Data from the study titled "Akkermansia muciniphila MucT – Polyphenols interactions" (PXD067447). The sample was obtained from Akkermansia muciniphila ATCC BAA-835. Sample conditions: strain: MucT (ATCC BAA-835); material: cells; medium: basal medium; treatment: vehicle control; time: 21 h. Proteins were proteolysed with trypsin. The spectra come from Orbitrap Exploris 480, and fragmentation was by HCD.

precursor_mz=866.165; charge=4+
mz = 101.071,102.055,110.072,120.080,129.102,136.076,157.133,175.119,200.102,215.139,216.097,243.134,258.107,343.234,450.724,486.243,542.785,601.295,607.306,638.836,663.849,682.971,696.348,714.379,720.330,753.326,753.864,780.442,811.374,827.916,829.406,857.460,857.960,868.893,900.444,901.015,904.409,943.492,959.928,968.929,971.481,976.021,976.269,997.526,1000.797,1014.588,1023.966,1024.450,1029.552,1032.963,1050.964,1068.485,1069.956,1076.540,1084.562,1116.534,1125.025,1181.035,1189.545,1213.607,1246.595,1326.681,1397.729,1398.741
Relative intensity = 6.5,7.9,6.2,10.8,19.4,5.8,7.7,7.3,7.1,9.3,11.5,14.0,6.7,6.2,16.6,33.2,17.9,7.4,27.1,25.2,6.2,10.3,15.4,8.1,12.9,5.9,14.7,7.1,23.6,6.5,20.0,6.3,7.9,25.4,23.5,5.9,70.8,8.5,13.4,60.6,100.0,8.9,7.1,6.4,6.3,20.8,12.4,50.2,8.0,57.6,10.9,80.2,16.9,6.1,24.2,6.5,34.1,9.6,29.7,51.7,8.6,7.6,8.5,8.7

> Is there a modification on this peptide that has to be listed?
Modifications to report: none.

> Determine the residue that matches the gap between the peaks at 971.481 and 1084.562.
Subtraction gives 113.081, which matches the residue mass of leucine or isoleucine (L/I) (113.084).

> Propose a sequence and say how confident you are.
SRLEDIDAAIELAQEADDDDLGREAVEEFAR, probability 99%

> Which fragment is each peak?
b9 971.48
y19^2 1068.49
y16^2 904.41
y17^2 968.93
y18^2 1032.96
b11 1213.61
y18-NH3^2 1024.45
y20^2 1125.03
b9^2 486.24
y21^2 1189.55
b11^2 607.31
y15^2 868.89
y11^2 638.84
b10 1084.56
y14^2 811.37
b8 900.44
b7 829.41
b10^2 542.79
b8^2 450.72
y12^2 696.35
y13^2 753.86
internal LE 243.13
y17-H2O^2 959.93
F immonium 120.08
y21-NH3^2 1181.04
internal LE-CO 215.14
b13 M+1 1398.74
b13 1397.73
b6 714.38
E immonium 102.06
b12 1326.68
b5 601.30
y1 175.12
internal AQ 200.10
internal QE 258.11
Q immonium 101.07
b15^2 827.92
b12^2 663.85

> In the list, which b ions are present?
b5, b6, b7, b8, b9, b10, b11, b12, b13 and b15.

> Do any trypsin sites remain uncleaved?
Yes: after R2 and R23 (2 in all).